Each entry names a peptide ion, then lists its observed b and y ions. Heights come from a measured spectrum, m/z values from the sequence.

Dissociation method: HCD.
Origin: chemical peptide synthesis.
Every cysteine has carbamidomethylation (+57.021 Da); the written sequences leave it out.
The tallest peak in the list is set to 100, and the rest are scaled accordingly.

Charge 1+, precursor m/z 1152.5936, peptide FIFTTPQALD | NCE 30
261.16 30 b2
408.23 9 b3
446.22 5 y4
509.28 6 b4
543.28 100 y5
610.32 2 b5
644.33 8 y6
906.47 2 b8

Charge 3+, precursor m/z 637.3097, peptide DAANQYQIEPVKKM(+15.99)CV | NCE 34
118.09 2 y1
187.07 100 b2
258.11 19 b3
278.12 13 y2
372.15 7 b4
425.15 9 y3
439.24 22 y7++
500.21 4 b5
503.76 3 y8++
553.25 15 y4
560.30 7 y9++
624.33 10 y10++
663.27 1 b6
681.34 13 y5
705.86 14 y11++
769.89 4 y12++
780.41 3 y6
826.91 5 y13++
862.43 4 y14++
877.46 33 y7
1006.51 8 y8
1119.59 7 y9
1247.65 1 y10

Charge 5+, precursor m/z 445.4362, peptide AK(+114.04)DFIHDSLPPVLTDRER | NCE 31
175.12 8 y1
230.63 7 y3++
304.16 2 y2
314.18 3 b2
329.19 2 y8+++
338.67 6 y5++
361.54 9 y9+++
395.21 36 y6++
429.21 2 b3
444.75 40 y7++
460.26 5 y3
471.23 9 b7++
493.27 100 y8++
514.74 23 b8++
541.80 11 y9++
550.29 2 b14+++
571.29 18 b9++
576.28 1 b4
619.81 3 b10++
637.33 1 y16+++
676.34 3 y5
689.36 3 b5
699.37 2 y12++
789.42 3 y6
826.42 2 b6
1028.48 3 b8

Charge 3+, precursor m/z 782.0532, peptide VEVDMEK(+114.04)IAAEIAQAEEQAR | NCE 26
175.12 12 y1
229.12 44 b2
246.16 9 y2
328.19 10 b3
374.21 14 y3
416.20 7 y7++
443.21 10 b4
451.72 6 y8++
503.26 17 y4
508.26 7 y9++
574.25 8 b5
600.80 9 b10++
608.30 7 y11++
632.30 53 y5
665.32 38 b11++
703.34 72 y6
721.86 16 b12++
757.38 12 b13++
821.43 11 y14++
831.40 83 y7
856.93 9 b15++
885.95 12 y15++
902.43 100 y8
945.43 20 b7
951.47 6 y16++
1015.52 27 y9
1050.00 12 b18++
1058.52 56 b8
1129.56 14 b9
1144.56 17 y10
1200.59 11 b10
1215.60 15 y11
1286.63 13 y12
1329.64 38 b11
1513.76 7 b13

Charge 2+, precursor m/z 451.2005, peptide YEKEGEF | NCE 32
166.09 97 y1
293.11 18 b2
481.19 9 y4
550.25 9 b4
607.27 12 b5
609.29 100 y5
736.31 16 b6
738.33 83 y6

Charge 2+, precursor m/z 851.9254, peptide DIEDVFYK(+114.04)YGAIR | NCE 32
175.12 20 y1
229.12 40 b2
358.16 23 b3
416.26 14 y4
473.19 41 b4
572.26 24 b5
579.32 35 y5
821.46 29 y6
984.53 88 y7
1131.59 100 y8
1230.66 24 y9
1345.69 30 y10
1474.73 18 y11

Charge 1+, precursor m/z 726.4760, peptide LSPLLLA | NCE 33
201.12 10 b2
203.14 8 y2
298.18 57 b3
316.22 16 y3
411.26 100 b4
524.34 80 b5
526.36 60 y5
637.43 7 b6

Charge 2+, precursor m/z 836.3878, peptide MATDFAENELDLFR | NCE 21
175.12 30 y1
203.08 27 b2
304.13 18 b3
322.19 30 y2
419.16 27 b4
435.27 24 y3
550.30 41 y4
566.23 34 b5
627.31 10 y10++
637.27 26 b6
663.38 24 y5
684.83 3 y11++
735.35 54 y12++
766.31 20 b7
770.87 9 y13++
792.43 20 y6
880.35 5 b8
906.47 61 y7
1009.39 12 b9
1035.51 73 y8
1106.55 100 y9
1122.48 11 b10
1237.50 13 b11
1253.62 40 y10
1350.59 9 b12
1368.64 23 y11
1469.69 16 y12
1497.66 8 b13
1540.73 4 y13

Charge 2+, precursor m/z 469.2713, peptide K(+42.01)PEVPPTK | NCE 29
147.11 15 y1
248.16 6 y2
268.17 24 b2
297.17 4 b5++
345.21 10 y3
384.22 50 y7++
397.21 18 b3
442.27 100 y4
496.28 33 b4
541.33 16 y5
593.33 8 b5
670.38 19 y6
690.38 1 b6
767.43 81 y7
791.43 5 b7

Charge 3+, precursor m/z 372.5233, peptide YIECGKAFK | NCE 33
147.11 100 y1
183.11 1 y3++
247.16 1 y4++
275.67 11 y5++
277.15 11 b2
294.18 66 y2
355.69 49 y6++
365.22 81 y3
420.21 11 y7++
476.75 8 y8++
493.31 15 y4
550.33 71 y5
710.37 69 y6
839.41 48 y7

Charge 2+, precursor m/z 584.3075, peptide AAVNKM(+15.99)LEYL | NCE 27
132.10 25 y1
143.08 14 b2
242.15 9 b3
295.17 65 y2
356.19 3 b4
424.21 3 y3
437.23 20 b8++
484.29 4 b5
513.27 12 y8++
518.76 18 b9++
631.32 8 b6
744.41 19 b7
812.42 7 y6
873.45 100 b8
926.47 29 y7
1025.53 15 y8
1036.51 24 b9

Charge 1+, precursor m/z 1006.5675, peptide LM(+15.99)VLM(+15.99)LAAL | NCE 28
203.14 1 y2
261.13 60 b2
274.18 2 y3
360.20 93 b3
387.26 2 y4
473.28 58 b4
534.30 22 y5
620.31 100 b5
647.38 11 y6
733.40 70 b6
746.45 4 y7
804.44 91 b7
875.47 64 b8
893.48 2 y8

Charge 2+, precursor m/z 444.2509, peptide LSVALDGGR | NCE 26
175.12 1 y1
201.12 27 b2
259.14 2 y5++
289.16 23 y3
300.19 6 b3
344.19 7 y7++
371.23 8 b4
404.19 29 y4
517.27 56 y5
588.31 100 y6
687.38 58 y7
774.41 43 y8